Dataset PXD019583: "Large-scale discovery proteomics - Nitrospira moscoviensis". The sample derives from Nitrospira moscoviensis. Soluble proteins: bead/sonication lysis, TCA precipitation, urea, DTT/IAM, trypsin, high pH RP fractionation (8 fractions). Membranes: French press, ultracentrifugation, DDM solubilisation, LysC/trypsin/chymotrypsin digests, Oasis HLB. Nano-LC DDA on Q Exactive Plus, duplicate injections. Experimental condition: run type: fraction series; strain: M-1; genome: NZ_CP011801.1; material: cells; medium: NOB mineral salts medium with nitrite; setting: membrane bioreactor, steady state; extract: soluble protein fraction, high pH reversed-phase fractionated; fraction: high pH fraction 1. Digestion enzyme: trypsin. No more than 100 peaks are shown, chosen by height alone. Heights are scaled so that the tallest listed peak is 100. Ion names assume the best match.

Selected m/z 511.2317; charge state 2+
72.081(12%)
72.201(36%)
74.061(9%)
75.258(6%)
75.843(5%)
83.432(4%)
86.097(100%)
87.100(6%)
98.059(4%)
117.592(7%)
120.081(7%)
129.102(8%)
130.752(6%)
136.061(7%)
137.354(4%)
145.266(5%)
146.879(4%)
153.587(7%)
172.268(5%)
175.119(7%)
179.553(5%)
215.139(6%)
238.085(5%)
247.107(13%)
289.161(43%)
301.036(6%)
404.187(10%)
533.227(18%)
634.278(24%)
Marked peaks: T immonium = 74.061, L/I immonium = 86.097, L/I immonium M+1 = 87.100, y1 = 175.119, internal LT = 215.139, a2 = 247.107, y2 = 289.161, y3 = 404.187, y4 = 533.227, y5 = 634.278
Putative peptide: [-17.0265]-QYLTEDNR, probability 99%
Mods: cyclisation to pyroglutamate on the N-terminus
Backbone bonds with an ion: 5 of 7
Source protein: Putative Zn-dependent peptidase, M16 family (NITMOv2_4176, A0A0K2GHZ8)